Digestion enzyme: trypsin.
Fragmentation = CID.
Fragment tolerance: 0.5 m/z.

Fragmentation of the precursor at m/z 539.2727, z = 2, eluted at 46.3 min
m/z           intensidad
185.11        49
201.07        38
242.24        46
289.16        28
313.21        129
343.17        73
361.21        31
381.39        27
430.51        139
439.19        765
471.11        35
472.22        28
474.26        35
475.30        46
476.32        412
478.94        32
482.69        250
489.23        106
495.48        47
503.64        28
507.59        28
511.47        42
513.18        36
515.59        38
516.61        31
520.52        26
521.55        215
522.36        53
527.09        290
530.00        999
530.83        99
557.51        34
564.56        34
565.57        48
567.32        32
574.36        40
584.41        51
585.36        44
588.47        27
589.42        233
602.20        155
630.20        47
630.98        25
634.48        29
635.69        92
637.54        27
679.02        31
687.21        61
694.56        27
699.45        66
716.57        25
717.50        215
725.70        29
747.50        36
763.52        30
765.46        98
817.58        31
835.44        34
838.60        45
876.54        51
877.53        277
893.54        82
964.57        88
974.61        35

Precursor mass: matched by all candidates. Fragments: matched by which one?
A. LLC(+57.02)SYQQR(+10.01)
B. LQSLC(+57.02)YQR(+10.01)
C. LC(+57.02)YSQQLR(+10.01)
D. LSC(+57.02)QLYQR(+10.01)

LSC(+57.02)QLYQR(+10.01), labeled D.

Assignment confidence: confident, 99%
Assigned peaks: y1 = 185.11, y2 = 313.21, b3-H2O = 343.17, b3 = 361.21, y6(2+) = 439.19, y3 = 476.32, y7(2+) = 482.69, b4 = 489.23, precursor-H2O(2+) = 530.00, a5 = 574.36, b5-H2O = 584.41, y4 = 589.42, y5-H2O = 699.45, y5 = 717.50, b6-H2O = 747.50, b6 = 765.46, b7-NH3 = 876.54, y6 = 877.53, b7 = 893.54, y7 = 964.57